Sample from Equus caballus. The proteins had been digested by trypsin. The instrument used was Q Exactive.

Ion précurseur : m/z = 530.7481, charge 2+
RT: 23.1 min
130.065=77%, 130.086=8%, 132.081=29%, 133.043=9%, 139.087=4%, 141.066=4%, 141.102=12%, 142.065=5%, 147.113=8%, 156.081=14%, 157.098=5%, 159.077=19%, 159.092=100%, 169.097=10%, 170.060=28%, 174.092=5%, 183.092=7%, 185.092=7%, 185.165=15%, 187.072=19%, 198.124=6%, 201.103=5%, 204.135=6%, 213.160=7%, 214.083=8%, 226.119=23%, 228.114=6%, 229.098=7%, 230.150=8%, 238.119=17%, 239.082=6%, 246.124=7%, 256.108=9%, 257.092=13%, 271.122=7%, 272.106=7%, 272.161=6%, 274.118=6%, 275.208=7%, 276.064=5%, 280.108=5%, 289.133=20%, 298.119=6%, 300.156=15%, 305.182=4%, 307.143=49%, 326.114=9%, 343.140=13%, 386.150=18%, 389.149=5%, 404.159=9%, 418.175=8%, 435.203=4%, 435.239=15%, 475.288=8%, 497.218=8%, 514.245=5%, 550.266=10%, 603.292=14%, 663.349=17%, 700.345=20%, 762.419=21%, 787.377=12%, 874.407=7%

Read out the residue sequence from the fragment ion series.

The precursor has m/z 530.7481 and charge 2+, which gives a neutral mass of 1059.482 Da.

y fragments, read from the C-terminus, starting with one water and one proton (19.018):
y1 147.113: +128.095 = K
y2 307.143: +160.030 = C(+57.02)
y3 435.203: +128.060 = Q
y5 603.292: +168.089 = maybe A + P; order not shown
y6 700.345: +97.053 = P
y7 787.377: +87.032 = S
y8 874.407: +87.030 = S
Remaining mass between the last y ion and MH+: 186.08 = W

Together the steps give WSSP[gap 168.089]QC[+57.0215]K, with each open stretch written as its mass.

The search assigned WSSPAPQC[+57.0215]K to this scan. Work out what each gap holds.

AP accounts for the 168.089 gap (calc. 168.090).
Peptide mass: 1059.481 Da (calculated).

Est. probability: 99%
What each peak is: 147.113 is y1 | 307.143 is y2 | 435.203 is y3 | 603.292 is y5 | 700.345 is y6 | 787.377 is y7 | 874.407 is y8 | 274.118 is b2 | 130.086 is y1-NH3 | 289.133 is y2-H2O | 418.175 is y3-NH3 | 514.245 is y4-H2O | 256.108 is b2-H2O | 343.140 is b3-H2O | 246.124 is a2 | 386.150 is PQC[+57.0215] internal | 133.043 is imm C(cam) | 159.092 is imm W
Further peaks fit a co-eluting peptide: DAIVLDC[+57.0215]KK (2+, m/z 531.29): 187.072 is b2 | 275.208 is y2 | 300.156 is b3 | 435.239 is y3 | 550.266 is y4 | 663.349 is y5 | 762.419 is y6